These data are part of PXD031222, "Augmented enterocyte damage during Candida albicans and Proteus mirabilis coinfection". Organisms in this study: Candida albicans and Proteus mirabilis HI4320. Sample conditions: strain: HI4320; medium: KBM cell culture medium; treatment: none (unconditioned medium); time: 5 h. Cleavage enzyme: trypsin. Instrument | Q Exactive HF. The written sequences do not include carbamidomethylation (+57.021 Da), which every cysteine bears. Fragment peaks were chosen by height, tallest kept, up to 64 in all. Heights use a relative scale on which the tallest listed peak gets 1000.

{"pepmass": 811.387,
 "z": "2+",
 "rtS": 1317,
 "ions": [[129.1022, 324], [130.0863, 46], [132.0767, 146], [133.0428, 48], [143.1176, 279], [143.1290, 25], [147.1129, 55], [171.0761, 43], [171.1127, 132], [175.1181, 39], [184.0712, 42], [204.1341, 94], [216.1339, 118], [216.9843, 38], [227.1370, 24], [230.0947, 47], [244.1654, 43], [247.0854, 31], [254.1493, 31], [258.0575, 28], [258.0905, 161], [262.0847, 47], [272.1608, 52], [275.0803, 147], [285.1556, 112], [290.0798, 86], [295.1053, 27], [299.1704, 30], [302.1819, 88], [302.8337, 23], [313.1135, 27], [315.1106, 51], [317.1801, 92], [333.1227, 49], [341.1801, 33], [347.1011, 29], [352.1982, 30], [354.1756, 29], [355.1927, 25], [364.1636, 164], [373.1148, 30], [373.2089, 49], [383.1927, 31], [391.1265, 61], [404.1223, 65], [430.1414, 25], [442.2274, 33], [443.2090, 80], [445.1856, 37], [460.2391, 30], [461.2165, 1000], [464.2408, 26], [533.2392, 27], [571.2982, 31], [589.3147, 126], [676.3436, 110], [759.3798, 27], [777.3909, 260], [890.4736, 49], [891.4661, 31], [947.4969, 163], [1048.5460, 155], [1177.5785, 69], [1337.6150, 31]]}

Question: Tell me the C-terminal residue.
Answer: Lysine, symbol K.

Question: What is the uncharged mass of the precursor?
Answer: 1620.759 Da [(m/z − 1.00728) × 2].

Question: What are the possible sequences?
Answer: GLNCETGITSKPCGK
Assignment confidence: 99%

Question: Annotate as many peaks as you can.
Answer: y1 at 147.1129 | y2 at 204.1341 | y3 at 364.1636 | y4 at 461.2165 | y5 at 589.3147 | y6 at 676.3436 | y7 at 777.3909 | y8 at 890.4736 | y9 at 947.4969 | y10 at 1048.5460 | y11 at 1177.5785 | y12 at 1337.6150 | b2 at 171.1127 | b3 at 285.1556 | b4 at 445.1856 | y1-H2O at 129.1022 | y1-NH3 at 130.0863 | y4-H2O at 443.2090 | y7-H2O at 759.3798 | a2 at 143.1176 | int SK at 216.1339 | int PC-CO at 230.0947 | int NC-CO at 247.0854 | int TGI-H2O at 254.1493 | int PC at 258.0905 | int CE-CO at 262.0847 | int TGI at 272.1608 | int NC at 275.0803 | int CE at 290.0798 | int TSK-H2O at 299.1704 | int PCG at 315.1106 | int TSK at 317.1801 | int CET-H2O at 373.1148 | int TGIT at 373.2089 | int CET at 391.1265 | int NCE at 404.1223 | imm C(cam) at 133.0428

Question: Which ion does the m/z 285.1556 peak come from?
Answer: m/z 285.1556 is identified as b3, representing the first 3 residues (GLN), charge 1+.

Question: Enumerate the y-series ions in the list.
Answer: y1, y2, y3, y4, y5, y6, y7, y8, y9, y10, y11 and y12.

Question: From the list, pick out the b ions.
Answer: b2, b3 and b4.